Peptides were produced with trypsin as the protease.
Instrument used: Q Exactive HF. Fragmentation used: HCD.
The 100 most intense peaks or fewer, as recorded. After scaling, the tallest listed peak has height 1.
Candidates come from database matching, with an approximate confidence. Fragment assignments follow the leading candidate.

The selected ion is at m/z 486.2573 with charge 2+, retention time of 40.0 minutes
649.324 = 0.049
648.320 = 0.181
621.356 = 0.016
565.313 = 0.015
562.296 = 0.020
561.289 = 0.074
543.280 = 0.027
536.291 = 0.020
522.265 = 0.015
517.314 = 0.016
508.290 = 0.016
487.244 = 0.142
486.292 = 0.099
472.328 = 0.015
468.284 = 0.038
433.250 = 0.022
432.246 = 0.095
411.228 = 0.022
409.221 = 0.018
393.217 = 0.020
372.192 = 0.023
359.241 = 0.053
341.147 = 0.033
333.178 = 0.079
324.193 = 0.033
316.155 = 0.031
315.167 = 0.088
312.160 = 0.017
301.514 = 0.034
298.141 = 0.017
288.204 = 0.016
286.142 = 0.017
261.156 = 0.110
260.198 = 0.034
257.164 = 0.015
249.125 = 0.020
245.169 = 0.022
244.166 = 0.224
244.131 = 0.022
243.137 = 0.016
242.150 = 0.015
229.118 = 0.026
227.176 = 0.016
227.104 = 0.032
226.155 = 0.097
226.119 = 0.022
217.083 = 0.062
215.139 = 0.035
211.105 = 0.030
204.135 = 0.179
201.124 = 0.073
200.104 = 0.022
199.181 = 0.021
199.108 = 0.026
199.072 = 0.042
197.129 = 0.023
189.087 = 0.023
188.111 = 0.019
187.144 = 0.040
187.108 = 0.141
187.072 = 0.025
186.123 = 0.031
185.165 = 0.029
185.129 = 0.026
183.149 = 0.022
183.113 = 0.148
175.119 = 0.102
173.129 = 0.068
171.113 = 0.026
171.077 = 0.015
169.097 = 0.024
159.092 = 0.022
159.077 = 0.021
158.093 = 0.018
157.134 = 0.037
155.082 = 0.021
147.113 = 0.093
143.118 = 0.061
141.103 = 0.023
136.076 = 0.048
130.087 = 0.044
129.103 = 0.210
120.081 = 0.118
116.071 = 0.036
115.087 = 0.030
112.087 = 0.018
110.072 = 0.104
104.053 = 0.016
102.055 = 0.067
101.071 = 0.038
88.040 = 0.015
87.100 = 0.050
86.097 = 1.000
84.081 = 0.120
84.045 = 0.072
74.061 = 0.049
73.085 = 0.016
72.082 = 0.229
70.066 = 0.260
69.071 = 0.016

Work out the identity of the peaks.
[(147.113, "y1"), (204.135, "y2"), (333.178, "y3"), (432.246, "y4"), (561.289, "y5"), (648.320, "y6"), (211.105, "b2"), (324.193, "b3"), (411.228, "b4"), (129.103, "y1-H2O"), (130.087, "y1-NH3"), (186.123, "y2-H2O"), (187.108, "y2-NH3"), (315.167, "y3-H2O"), (316.155, "y3-NH3"), (543.280, "y5-H2O"), (393.217, "b4-H2O"), (84.045, "a1"), (183.113, "a2"), (159.077, "internal EG-CO"), (173.129, "internal LS-CO"), (187.072, "internal EG"), (189.087, "internal SE-CO"), (199.072, "internal SE-H2O"), (201.124, "internal LS"), (217.083, "internal SE"), (229.118, "internal EV"), (286.142, "internal VEG"), (72.082, "immonium V"), (84.081, "immonium K-NH3"), (86.097, "immonium L/I"), (101.071, "immonium Q"), (102.055, "immonium E"), (73.085, "immonium V 13C"), (87.100, "immonium L/I 13C"), (188.111, "y2-NH3 13C"), (433.250, "y4 13C"), (562.296, "y5 13C"), (649.324, "y6 13C")]

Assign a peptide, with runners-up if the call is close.
[Gln->pyro-Glu]-QVLSEVEGK
Assignment confidence: 99%

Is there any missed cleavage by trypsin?
None present.

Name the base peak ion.
At m/z 86.097 the ion is immonium L/I, which denotes the immonium ion of leucine or isoleucine.